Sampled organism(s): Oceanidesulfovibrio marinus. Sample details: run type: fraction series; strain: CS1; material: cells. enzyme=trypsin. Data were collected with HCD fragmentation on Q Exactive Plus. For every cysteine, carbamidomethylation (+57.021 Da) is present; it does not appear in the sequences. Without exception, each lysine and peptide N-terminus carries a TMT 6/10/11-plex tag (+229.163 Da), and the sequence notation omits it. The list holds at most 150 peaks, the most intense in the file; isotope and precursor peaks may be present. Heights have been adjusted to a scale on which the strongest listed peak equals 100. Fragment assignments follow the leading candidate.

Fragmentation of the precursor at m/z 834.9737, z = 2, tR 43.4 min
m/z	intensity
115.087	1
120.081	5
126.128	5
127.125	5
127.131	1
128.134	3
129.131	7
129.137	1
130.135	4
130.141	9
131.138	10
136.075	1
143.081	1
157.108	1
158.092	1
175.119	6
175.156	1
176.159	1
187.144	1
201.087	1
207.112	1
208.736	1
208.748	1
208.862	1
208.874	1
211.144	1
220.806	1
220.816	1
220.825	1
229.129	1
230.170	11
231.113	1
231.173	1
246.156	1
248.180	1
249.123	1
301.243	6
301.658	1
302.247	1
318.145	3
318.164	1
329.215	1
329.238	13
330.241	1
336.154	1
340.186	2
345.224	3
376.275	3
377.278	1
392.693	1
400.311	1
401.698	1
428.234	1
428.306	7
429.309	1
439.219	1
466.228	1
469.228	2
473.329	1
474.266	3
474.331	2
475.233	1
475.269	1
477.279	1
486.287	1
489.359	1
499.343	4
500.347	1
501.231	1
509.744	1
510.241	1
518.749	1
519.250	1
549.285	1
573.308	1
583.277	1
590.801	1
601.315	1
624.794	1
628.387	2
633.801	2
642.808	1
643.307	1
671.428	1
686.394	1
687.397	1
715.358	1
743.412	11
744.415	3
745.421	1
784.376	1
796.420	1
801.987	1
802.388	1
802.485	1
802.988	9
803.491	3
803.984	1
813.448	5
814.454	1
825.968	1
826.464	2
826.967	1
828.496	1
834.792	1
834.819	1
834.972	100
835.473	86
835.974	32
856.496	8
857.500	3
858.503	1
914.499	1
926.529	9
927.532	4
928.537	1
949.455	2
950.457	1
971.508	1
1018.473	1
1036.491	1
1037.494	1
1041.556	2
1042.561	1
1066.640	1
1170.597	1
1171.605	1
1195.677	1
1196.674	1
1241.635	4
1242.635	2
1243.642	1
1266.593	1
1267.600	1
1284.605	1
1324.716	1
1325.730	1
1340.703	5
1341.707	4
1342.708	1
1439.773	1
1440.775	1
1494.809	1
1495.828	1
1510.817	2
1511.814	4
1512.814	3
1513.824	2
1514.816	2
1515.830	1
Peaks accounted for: reporter = 126.128 | reporter = 127.125 | reporter = 127.131 | reporter = 128.134 | reporter = 129.131 | reporter = 129.137 | reporter = 130.135 | reporter = 130.141 | reporter = 131.138 | y1-H2O = 157.108 | y1-NH3 = 158.092 | y1 = 175.119 | internal AE = 201.087 | internal IP = 211.144 | y2-NH3 = 229.129 | cleaved tag = 230.170 | cleaved tag isotope = 231.173 | y2 = 246.156 | a1 = 301.243 | a1 isotope = 302.247 | b1 = 329.238 | b1 isotope = 330.241 | internal PLE = 340.186 | y3 = 345.224 | a2 = 400.311 | b2 = 428.306 | b2 isotope = 429.309 | internal PLEE = 469.228 | y4 = 474.266 | y4 isotope = 475.269 | b3 = 499.343 | b3 isotope = 500.347 | b4 = 628.387 | b5 = 743.412 | b5 isotope = 744.415 | b5 2nd isotope = 745.421 | y7-NH3 = 796.420 | y7 = 813.448 | y7 isotope = 814.454 | parent-H2O++ = 825.968 | parent-NH3++ = 826.464 | parent-NH3++ isotope = 826.967 | a6 = 828.496 | parent++ = 834.972 | parent++ isotope = 835.473 | parent++ 2nd isotope = 835.974 | b6 = 856.496 | b6 isotope = 857.500 | b6 2nd isotope = 858.503 | y8 = 926.529 | y8 isotope = 927.532 | y8 2nd isotope = 928.537 | y9 = 1041.556 | y9 isotope = 1042.561 | b8 = 1066.640 | y10 = 1170.597 | y10 isotope = 1171.605 | b9 = 1195.677 | b9 isotope = 1196.674 | y11 = 1241.635 | y11 isotope = 1242.635 | y11 2nd isotope = 1243.642 | b10 = 1324.716 | b10 isotope = 1325.730 | y12 = 1340.703 | y12 isotope = 1341.707 | y12 2nd isotope = 1342.708
Assignment: VVAEDIPLEEVAR (prob. 0.99)
Modifications: only the fixed ones; Calculated mass: 1667.9297 Da; Share of listed intensity explained: 82%; Bond coverage: 11 of 12; Species: Oceanidesulfovibrio marinus; Observed mass: 1667.933 Da; Order not shown by the fragments: P7-L8